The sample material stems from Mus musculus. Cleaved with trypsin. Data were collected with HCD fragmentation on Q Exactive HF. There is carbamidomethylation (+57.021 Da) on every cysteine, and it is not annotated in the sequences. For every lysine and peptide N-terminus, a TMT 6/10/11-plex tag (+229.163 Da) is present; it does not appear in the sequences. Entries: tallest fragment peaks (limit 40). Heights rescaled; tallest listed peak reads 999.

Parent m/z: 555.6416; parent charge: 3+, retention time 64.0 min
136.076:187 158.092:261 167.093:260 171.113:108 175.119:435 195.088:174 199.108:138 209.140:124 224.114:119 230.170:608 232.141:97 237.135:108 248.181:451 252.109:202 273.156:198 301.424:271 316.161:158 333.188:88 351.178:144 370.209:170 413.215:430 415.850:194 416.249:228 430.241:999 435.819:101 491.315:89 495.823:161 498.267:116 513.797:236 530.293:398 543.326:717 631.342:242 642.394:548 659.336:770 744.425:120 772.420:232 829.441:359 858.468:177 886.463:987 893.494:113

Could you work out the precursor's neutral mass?
Evaluating 3 × (m/z − 1.00728) gives 1663.903 Da.

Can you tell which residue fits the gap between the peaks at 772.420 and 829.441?
The gap comes to 57.021. The residue that fits is glycine (G), residue mass 57.021.

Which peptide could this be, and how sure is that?
WNELGGHVIPTGR - high

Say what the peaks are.
- 158.092: y1-NH3
- 167.093: internal GH-CO
- 171.113: internal LG
- 175.119: y1
- 195.088: internal GH
- 199.108: internal PT
- 209.140: internal HV-CO
- 230.170: tag ion
- 232.141: y2
- 237.135: internal HV
- 252.109: internal GGH
- 316.161: y3-NH3
- 333.188: y3
- 351.178: internal GGHV
- 413.215: y4-NH3
- 416.249: b1
- 430.241: y4
- 530.293: b2
- 543.326: y5
- 631.342: a3
- 642.394: y6
- 659.336: b3
- 744.425: a4
- 772.420: b4
- 829.441: b5
- 858.468: a6
- 886.463: b6
- 893.494: y9

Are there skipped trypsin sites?
None were missed.

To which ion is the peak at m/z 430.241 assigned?
At m/z 430.241 the ion is y4, which denotes the last 4 residues (PTGR), charge 1+.

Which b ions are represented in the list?
b1, b2, b3, b4, b5 and b6.

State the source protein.
Polyphosphoinositide phosphatase (Fig4, Q91WF7), residues 464 to 476.